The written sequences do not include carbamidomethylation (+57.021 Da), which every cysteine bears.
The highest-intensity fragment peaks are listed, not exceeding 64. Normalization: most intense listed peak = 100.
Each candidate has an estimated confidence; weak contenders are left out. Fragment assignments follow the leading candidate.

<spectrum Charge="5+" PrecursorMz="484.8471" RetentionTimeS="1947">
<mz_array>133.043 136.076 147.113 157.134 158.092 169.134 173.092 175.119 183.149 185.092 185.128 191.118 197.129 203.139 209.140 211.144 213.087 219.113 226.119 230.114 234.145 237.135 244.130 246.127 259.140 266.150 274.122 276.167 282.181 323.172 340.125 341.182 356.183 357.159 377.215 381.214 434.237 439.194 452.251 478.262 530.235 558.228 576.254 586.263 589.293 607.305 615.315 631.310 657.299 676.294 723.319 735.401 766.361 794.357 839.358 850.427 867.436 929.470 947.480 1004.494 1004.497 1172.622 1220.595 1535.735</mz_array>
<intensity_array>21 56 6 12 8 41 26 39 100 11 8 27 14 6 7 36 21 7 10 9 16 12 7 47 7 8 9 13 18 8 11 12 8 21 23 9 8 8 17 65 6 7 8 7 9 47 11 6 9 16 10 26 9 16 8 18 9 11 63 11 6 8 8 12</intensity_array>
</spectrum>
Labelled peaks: y1 +R 175.119, y2 +T 276.167, y3 +T 377.215, y4 +T 478.262, y5 +E 607.305, y6 +K 735.401, y7 +D 850.427, y8 +P 947.480, y10 +CL 1220.595, b2 +PI 211.144, b3 +A 282.181, b6 +FSD 631.310, b8 +HV 867.436, b9 +H 1004.494, y1-NH3 158.092, y2-NH3 259.140, y5-H2O 589.293, y8-H2O 929.470, a2 183.149, int IA-CO 157.134, int PV-CO 169.134, int PD-CO 185.092, int IA 185.128, int AF-CO 191.118, int PV 197.129, int HV-CO 209.140, int PD 213.087, int AF 219.113, int HV 237.135, int DK 244.130, int CL-CO 246.127, int CL 274.122, int SDH 340.125, int PDK 341.182, int PVC 357.159, int SDHV 439.194, immonium C(cam) 133.043
Putative peptide: PIAFSDHVHPVCLPDKETTTR [99%]
Elemental formula: C106H166N30O33S
Theoretical neutral mass: 2419.1954 Da
Precursor error: +1.5 ppm
Backbone bonds with an ion: 14 of 20
From protein: Prothrombin (F2, F7BFJ1)
Protein positions: 471-491
Order taken from the database: P1-I2, F4-D6, H7-V8, P10-V11, C12-L13

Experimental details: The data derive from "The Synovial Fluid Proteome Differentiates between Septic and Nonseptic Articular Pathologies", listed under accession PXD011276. Source species: Equus caballus. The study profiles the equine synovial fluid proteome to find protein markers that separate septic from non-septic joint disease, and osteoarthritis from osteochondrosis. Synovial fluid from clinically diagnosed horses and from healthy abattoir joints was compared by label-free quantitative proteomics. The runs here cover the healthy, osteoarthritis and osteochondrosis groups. Recorded for this sample: material: synovial fluid; health: osteochondrosis; extract: ProteoMiner low-abundance protein enrichment, on-bead tryptic digest. Cleavage enzyme: trypsin. The instrument in this experiment was Q Exactive.